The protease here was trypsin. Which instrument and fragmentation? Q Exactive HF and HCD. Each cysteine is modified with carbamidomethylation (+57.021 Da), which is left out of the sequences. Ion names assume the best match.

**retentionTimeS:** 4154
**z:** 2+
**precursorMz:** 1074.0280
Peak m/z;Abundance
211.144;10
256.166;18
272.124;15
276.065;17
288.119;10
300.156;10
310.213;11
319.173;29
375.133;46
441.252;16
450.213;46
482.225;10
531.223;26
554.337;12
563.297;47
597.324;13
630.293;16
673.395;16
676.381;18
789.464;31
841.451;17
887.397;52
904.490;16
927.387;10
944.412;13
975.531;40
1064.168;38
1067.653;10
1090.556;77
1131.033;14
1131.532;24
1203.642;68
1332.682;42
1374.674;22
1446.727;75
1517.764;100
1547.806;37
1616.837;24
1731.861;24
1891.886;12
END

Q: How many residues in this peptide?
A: 20 amino acid residues.

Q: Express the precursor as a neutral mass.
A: It is 2146.041 Da, since (m/z − 1.00728) × 2 gives that value.

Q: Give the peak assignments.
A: 319.173 = y3 +GSR, 450.213 = y4 +M, 563.297 = y5 +I, 676.381 = y6 +I, 789.464 = y7 +L, 904.490 = y8 +D, 975.531 = y9 +A, 1090.556 = y10 +D, 1203.642 = y11 +I, 1332.682 = y12 +E, 1446.727 = y13 +N, 1517.764 = y14 +A, 1616.837 = y15 +V, 1731.861 = y16 +D, 1891.886 = y17 +C, 256.166 = b3 +GVV, 531.223 = b5 +CD, 630.293 = b6 +V, 944.412 = b9 +ANE, 927.387 = b9-NH3, 276.065 = CD internal, 300.156 = IDA internal, 375.133 = VCD internal

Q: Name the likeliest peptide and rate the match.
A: GVVCDVANEIDADLIIMGSR
Conf.: almost certain, 99%
Close rivals: none

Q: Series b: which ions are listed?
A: b3, b5, b6 and b9.

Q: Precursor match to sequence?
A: Compared with the calculated m/z (1074.0272), the error amounts to +0.7 ppm.

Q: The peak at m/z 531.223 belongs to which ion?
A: Peak m/z 531.223 -> b5: the first 5 residues (GVVCD), charge 1+.

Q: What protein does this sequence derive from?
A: Slr0244 protein (slr0244, P72700), residues 84 to 103.